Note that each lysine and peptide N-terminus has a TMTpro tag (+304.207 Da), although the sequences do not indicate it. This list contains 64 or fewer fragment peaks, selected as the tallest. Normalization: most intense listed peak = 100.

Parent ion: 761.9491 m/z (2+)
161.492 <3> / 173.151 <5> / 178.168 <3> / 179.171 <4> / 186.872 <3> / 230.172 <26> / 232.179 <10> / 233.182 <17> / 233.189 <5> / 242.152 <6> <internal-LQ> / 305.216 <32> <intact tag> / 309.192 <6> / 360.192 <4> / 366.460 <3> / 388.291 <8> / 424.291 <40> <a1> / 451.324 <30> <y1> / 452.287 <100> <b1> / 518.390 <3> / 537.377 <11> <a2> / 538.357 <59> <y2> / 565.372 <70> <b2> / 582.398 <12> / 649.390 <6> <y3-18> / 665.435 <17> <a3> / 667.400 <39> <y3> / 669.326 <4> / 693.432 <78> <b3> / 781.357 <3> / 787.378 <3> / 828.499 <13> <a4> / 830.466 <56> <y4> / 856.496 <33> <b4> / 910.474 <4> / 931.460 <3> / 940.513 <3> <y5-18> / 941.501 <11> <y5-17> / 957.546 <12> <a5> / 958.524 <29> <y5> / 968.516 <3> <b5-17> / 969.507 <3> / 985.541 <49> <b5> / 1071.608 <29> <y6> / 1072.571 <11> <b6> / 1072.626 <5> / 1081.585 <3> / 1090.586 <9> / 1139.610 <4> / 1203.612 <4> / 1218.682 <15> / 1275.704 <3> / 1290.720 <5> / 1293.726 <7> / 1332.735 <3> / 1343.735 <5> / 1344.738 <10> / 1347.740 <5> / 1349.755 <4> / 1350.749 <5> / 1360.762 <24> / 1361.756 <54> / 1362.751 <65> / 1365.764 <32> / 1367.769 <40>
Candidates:
  FLQYESK (very strong, 99%)
Monoisotopic mass: 1521.8688 Da
Mass error: +9.7 ppm
Share of listed intensity explained: 63%
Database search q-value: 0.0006
Protein match: Cyclin-dependent kinase 17 (Cdk17, Q8K0D0)
Position in protein: 453-459
Protein's organism: Mus musculus
Measured neutral mass: 1521.884 Da
Order taken from the database: none

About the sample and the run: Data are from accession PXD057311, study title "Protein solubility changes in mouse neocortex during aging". The sample comes from Mus musculus. The sample: run type: fraction series; material: neocortex; fraction: basic pH fraction 20. Digestion of the proteins employed trypsin. The instrument in this experiment was Orbitrap Exploris 480; ions were fragmented by HCD.